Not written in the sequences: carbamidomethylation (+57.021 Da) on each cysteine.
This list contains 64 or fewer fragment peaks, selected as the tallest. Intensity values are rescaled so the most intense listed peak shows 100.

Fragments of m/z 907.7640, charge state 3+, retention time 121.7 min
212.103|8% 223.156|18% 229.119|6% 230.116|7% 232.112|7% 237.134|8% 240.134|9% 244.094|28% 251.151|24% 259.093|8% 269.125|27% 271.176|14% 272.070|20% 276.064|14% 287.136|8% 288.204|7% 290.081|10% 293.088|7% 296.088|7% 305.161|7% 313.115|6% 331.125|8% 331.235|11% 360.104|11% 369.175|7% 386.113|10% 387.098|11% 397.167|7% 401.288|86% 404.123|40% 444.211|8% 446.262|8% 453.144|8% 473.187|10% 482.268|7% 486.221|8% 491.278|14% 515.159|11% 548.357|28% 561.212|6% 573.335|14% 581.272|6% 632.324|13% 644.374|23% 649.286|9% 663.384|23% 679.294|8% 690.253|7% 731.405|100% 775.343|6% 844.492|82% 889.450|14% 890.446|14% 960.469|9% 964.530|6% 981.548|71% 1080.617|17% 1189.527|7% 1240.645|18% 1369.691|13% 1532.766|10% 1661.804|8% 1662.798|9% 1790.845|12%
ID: GTQCDQIKEEYECVHLSAGDLLR
Confidence: 99%
Modifications: only the fixed ones; Molecular formula: C113H181N33O41S2; Calculated mass: 2720.2534 Da; Error: +6.2 ppm; Matched intensity: 74%; Bonds covered: 15 of 22; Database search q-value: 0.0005; Protein: adenylate kinase (CHLRE_01g029750v5, A0A2K3E6L7); Species: Chlamydomonas reinhardtii; Stretches of unproven order: G1-Q3, C4-Q6, I7-K8, G19-D20, L22-R23
What each peak is:
- internal TQ-H2O, 212.103
- internal HL-CO, 223.156
- internal DL, 229.119
- internal TQ, 230.116
- internal VH, 237.134
- internal DQ, 244.094
- internal HL, 251.151
- internal EE, 259.093
- b3-H2O, 269.125
- y2-NH3, 271.176
- internal EC-H2O, 272.070
- internal CD, 276.064
- b3, 287.136
- y2, 288.204
- internal EC, 290.081
- internal SAGD, 331.125
- internal CVH, 397.167
- y3, 401.288
- internal QCD, 404.123
- internal YEC, 453.144
- y9-H2O++, 482.268
- y9++, 491.278
- y5, 573.335
- y6, 644.374
- b6, 690.253
- y7, 731.405
- y8, 844.492
- y9-NH3, 964.530
- y9, 981.548
- y10, 1080.617
- b10, 1189.527
- y11, 1240.645
- y12, 1369.691
- y13, 1532.766
- y14, 1661.804
- y14 13C, 1662.798
- y15, 1790.845

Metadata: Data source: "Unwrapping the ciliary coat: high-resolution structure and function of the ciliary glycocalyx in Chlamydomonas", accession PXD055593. In terms of species, the sample is from Chlamydomonas reinhardtii. Sample details: strain: M32; genotype: wild type; material: isolated cilia. Proteolysis: trypsin. Instrument: Q Exactive HF (fragmentation by HCD).